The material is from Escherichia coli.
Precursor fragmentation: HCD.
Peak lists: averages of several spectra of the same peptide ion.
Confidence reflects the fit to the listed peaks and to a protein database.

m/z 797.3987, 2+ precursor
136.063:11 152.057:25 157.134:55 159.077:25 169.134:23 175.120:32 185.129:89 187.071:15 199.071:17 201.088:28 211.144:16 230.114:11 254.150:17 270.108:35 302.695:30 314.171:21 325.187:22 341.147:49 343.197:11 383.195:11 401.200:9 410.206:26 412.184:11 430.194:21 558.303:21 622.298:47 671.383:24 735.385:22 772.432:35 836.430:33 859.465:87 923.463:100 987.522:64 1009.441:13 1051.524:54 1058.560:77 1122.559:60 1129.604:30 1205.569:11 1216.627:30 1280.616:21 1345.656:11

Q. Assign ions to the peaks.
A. 175.12 -> y1; 622.30 -> y5; 735.39 -> y6; 836.43 -> y7; 923.46 -> y8; 1051.52 -> y9; 1122.56 -> y10; 185.13 -> b2; 314.17 -> b3; 401.20 -> b4; 558.30 -> y5-CH4SO; 671.38 -> y6-CH4SO; 772.43 -> y7-CH4SO; 410.21 -> y7-NH3++; 859.47 -> y8-CH4SO; 987.52 -> y9-CH4SO; 1058.56 -> y10-CH4SO; 1129.60 -> y11-CH4SO; 1216.63 -> y12-CH4SO; 1345.66 -> y13-CH4SO; 383.20 -> b4-H2O; 157.13 -> a2; 159.08 -> internal-SA; 201.09 -> internal-AE; 230.11 -> internal-SAA

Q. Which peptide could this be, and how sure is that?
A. IAESAAQSTITM(ox)QAR [0.99]

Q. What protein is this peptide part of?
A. PEP-dependent dihydroxyacetone kinase, ADP-binding subunit DhaL (dhaL, P76014), residues 161 to 175.